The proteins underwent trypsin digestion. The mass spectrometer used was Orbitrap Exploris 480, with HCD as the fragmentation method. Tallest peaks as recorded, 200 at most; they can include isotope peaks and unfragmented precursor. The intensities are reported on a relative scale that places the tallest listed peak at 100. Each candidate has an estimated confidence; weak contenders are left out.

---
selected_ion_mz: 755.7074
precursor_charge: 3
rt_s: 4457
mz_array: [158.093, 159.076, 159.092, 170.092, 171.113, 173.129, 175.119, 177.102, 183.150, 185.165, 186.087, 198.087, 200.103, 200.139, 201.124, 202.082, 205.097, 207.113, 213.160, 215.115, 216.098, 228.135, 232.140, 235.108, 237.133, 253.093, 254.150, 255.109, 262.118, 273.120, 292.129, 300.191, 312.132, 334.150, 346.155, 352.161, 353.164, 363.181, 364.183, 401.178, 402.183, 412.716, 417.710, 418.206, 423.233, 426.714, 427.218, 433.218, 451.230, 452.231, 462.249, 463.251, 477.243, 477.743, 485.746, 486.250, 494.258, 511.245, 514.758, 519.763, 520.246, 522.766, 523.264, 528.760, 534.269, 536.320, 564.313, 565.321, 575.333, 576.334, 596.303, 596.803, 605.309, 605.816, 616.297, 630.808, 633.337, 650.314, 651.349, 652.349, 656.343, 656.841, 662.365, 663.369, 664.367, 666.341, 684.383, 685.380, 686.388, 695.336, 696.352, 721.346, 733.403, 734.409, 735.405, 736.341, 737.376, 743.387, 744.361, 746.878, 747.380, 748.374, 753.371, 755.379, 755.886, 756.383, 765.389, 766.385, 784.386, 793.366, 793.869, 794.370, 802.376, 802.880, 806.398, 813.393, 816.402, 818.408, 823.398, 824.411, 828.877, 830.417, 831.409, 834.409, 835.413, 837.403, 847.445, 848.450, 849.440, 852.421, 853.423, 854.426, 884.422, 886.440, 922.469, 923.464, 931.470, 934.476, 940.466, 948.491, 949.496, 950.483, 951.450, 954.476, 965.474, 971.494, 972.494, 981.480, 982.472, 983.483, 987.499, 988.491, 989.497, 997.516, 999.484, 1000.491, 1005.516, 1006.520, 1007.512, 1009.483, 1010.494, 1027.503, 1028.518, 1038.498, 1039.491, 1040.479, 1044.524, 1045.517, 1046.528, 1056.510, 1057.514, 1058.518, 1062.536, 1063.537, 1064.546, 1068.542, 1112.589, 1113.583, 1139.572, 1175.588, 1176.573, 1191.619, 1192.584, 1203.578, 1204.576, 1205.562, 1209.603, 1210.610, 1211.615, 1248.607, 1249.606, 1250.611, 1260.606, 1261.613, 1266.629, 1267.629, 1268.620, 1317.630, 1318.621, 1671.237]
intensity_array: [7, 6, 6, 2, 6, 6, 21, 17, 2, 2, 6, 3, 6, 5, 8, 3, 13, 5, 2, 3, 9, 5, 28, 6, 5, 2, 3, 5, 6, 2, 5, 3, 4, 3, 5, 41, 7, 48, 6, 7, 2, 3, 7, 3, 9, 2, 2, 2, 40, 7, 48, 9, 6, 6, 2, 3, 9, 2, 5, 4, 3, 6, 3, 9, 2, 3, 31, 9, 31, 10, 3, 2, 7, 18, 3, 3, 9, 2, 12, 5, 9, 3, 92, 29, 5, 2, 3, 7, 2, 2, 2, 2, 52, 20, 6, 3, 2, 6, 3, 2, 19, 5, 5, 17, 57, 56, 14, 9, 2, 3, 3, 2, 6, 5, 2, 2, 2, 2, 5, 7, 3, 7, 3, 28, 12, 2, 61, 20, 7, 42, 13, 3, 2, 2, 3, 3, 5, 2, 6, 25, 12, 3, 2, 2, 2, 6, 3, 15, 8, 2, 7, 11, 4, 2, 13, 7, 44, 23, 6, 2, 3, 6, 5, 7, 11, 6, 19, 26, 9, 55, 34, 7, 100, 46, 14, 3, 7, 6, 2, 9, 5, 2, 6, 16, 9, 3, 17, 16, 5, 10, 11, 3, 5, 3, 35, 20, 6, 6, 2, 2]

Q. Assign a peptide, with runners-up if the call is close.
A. VDHVLSNSFGFGGTNASLVMGR, 99%

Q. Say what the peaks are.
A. 158.093 y1-NH3 | 159.076 int. GT | 173.129 int. LS-CO | 175.119 y1 | 177.102 int. FG-CO | 185.165 int. VL-CO | 186.087 int. NA | 198.087 int. TN-H2O | 201.124 int. LS | 202.082 int. SN | 205.097 int. FG | 207.113 int. SF-CO | 213.160 int. VL | 215.115 y2-NH3 | 216.098 int. TN | 232.140 y2 | 235.108 int. SF | 237.133 int. HV | 253.093 int. DH | 255.109 int. GTN-H2O | 262.118 int. GFG | 273.120 int. GTN | 292.129 int. SFG | 300.191 int. VLS | 334.150 b3-H2O | 346.155 y3-NH3 | 352.161 b3 | 353.164 b3 isotope | 363.181 y3 | 364.183 y3 isotope | 417.710 b8-H2O++ | 423.233 a4 | 426.714 b8++ | 427.218 b8++ isotope | 433.218 b4-H2O | 451.230 b4 | 452.231 b4 isotope | 462.249 y4 | 463.251 y4 isotope | 494.258 y10-H2O++ | 520.246 b10-NH3++ | 522.766 y11-H2O++ | 523.264 y11-H2O++ isotope | 528.760 b10++ | 536.320 a5 | 564.313 b5 | 565.321 b5 isotope | 575.333 y5 | 576.334 y5 isotope | 596.303 y12-H2O++ | 596.803 y12-H2O++ isotope | 605.309 y12++ | 630.808 b12++ | 633.337 b6-H2O | 650.314 b13-H2O++ | 651.349 b6 | 652.349 b6 isotope | 662.365 y6 | 663.369 y6 isotope | 664.367 y6 2nd isotope | 733.403 y7 | 734.409 y7 isotope | 735.405 y7 2nd isotope | 747.380 b7-H2O | 765.389 b7 | 766.385 b7 isotope | 793.366 b16-H2O++ | 793.869 b16-NH3++ | 794.370 b16-NH3++ isotope | 802.376 b16++ | 802.880 b16++ isotope | 830.417 y8-NH3 | 834.409 b8-H2O | 835.413 b8-H2O isotope | 847.445 y8 | 848.450 y8 isotope | 852.421 b8 | 853.423 b8 isotope | 854.426 b8 2nd isotope | 931.470 y9-NH3 | 948.491 y9 | 949.496 y9 isotope | 971.494 a9 | 972.494 a9 isotope | 981.480 b9-H2O | 987.499 y10-H2O | 988.491 y10-NH3 | 989.497 y10-NH3 isotope | 999.484 b9 | 1000.491 b9 isotope | 1005.516 y10 | 1006.520 y10 isotope | 1028.518 a10 | 1038.498 b10-H2O | 1039.491 b10-NH3 | 1044.524 y11-H2O | 1045.517 y11-NH3 | 1046.528 y11-NH3 isotope | 1056.510 b10 | 1057.514 b10 isotope | 1058.518 b10 2nd isotope | 1062.536 y11 | 1063.537 y11 isotope | 1064.546 y11 2nd isotope | 1175.588 a11 | 1192.584 y12-NH3 | 1203.578 b11 | 1204.576 b11 isotope | 1209.603 y12 | 1210.610 y12 isotope | 1211.615 y12 2nd isotope | 1248.607 y13-H2O | 1249.606 y13-NH3 | 1250.611 y13-NH3 isotope | 1260.606 b12 | 1261.613 b12 isotope | 1266.629 y13 | 1267.629 y13 isotope | 1317.630 b13

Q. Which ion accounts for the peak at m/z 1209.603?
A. Identity of m/z 1209.603: y12 - the last 12 residues (FGGTNASLVMGR), charge 1+.

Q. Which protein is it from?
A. 3-oxoacyl-[acyl-carrier-protein] synthase 2 (Pden_2904, A1B644), residues 396 to 417.